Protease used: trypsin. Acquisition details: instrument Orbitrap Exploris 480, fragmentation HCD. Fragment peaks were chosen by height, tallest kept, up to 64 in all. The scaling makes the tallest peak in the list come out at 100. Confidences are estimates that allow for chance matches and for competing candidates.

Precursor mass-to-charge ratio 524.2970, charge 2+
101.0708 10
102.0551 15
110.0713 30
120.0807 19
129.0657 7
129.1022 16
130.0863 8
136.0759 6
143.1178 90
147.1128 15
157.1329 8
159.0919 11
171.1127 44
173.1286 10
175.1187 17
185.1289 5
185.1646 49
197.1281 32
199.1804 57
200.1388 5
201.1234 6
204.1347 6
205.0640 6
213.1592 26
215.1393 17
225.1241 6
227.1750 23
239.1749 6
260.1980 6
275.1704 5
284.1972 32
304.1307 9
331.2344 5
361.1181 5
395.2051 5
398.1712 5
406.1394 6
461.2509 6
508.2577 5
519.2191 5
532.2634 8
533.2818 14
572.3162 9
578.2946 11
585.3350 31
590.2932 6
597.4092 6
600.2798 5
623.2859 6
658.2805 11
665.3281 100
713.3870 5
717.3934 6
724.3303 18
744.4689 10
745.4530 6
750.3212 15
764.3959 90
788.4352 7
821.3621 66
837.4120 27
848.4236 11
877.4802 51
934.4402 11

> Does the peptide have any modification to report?
Yes, the peptide has carbamidomethylation on C6.

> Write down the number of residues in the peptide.
The peptide is 10 residues long.

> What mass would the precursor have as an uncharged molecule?
It is 1046.579 Da, since (m/z − 1.00728) × 2 gives that value.

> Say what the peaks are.
147.1128 y1; 260.1980 y2; 331.2344 y3; 578.2946 y5; 665.3281 y6; 764.3959 y7; 877.4802 y8; 171.1127 b2; 284.1972 b3; 129.1022 y1-H2O; 130.0863 y1-NH3; 143.1178 a2; 406.1394 int(SC(cam)SA)

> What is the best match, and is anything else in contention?
GIIVSC(cam)SALK [confident, 99%]
Probably mixed in: LLAC(cam)EWAGK (2+), giving 204.1347 y2; 227.1750 b2; 275.1704 y3; 461.2509 y4; 590.2932 y5; 750.3212 y6; 821.3621 y7; 934.4402 y8